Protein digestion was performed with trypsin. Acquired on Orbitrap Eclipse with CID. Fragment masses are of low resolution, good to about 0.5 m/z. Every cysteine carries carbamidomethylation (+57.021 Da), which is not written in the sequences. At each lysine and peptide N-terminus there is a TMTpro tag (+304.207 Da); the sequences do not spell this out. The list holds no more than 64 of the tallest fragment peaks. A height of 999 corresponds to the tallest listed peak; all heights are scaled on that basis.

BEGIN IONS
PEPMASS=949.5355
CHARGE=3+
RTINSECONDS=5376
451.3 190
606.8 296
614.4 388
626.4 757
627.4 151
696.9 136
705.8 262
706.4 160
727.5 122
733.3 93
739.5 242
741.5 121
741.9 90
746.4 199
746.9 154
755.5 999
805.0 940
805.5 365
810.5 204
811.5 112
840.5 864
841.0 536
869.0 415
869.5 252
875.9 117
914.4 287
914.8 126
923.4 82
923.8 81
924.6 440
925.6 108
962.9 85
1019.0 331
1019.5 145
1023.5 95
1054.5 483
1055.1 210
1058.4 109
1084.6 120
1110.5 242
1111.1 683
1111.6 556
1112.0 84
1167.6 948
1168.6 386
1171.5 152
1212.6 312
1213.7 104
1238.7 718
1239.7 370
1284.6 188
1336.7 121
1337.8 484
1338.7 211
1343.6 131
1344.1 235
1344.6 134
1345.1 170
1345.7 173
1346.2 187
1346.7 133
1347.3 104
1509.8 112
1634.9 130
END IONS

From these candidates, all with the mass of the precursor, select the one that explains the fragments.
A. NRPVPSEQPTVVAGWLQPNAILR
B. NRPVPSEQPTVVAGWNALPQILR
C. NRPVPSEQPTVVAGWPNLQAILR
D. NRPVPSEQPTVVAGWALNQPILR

Answer: B (NRPVPSEQPTVVAGWNALPQILR). Looking at matched b and y ions, we get 18 for A, 22 for B, 16 for C and 19 for D.

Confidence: 0.99
Peak annotations: 606.8 [b8(2+)] | 626.4 [y5] | 627.4 [y5+i] | 705.8 [b10(2+)] | 739.5 [y6] | 755.5 [b11(2+)] | 805.0 [b12(2+)] | 810.5 [y7] | 811.5 [y7+i] | 840.5 [b13(2+)] | 869.0 [b14(2+)] | 924.6 [y8] | 925.6 [y8+i] | 1019.0 [b16(2+)] | 1054.5 [b17(2+)] | 1084.6 [b7] | 1110.5 [y9] | 1111.1 [b18(2+)] | 1167.6 [y10] | 1168.6 [y10+i] | 1212.6 [b8] | 1213.7 [b8+i] | 1238.7 [y11] | 1239.7 [y11+i] | 1336.7 [b22(2+)] | 1337.8 [y12] | 1338.7 [y12+i] | 1509.8 [b11] | 1634.9 [y15]